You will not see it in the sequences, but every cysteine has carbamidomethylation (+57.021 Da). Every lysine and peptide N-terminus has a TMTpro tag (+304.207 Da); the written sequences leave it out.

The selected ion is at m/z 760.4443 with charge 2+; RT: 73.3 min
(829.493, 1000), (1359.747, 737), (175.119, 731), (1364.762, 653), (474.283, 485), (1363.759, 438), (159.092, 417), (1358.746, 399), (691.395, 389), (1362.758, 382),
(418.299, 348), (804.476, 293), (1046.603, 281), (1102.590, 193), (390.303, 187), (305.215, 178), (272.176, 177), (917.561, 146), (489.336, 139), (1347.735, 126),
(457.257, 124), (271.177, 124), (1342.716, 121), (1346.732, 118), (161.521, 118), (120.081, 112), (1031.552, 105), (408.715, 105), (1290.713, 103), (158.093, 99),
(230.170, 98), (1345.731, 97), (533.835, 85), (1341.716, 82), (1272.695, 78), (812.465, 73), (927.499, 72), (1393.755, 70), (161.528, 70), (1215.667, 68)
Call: LASDLLEWIR, confident, 99%
Molecular formula: C64[13C]7H115N15[15N]2O19; Theoretical neutral mass: 1518.8731 Da; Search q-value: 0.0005; Measured neutral mass: 1518.874 Da; Residues whose order the peaks leave open: S3-D4, W8-I9
Fragment annotation: 175.12: y1 | 474.28: y3 | 829.49: y6 | 1031.55: y8 | 1102.59: y9 | 418.30: b1 | 489.34: b2 | 691.40: b4 | 804.48: b5 | 917.56: b6 | 1046.60: b7 | 158.09: y1-NH3 | 271.18: y2-NH3 | 457.26: y3-NH3 | 812.47: y6-NH3 | 927.50: y7-NH3 | 390.30: a1 | 159.09: Imm-W | 305.22: whole tag

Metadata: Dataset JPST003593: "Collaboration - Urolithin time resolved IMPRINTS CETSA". The sample was prepared from Homo sapiens. Recorded for this sample: strain: HEK293; material: cells; fraction: 18. Peptides were produced with trypsin as the protease. For these measurements the instrument was Q Exactive and fragmentation was done by HCD.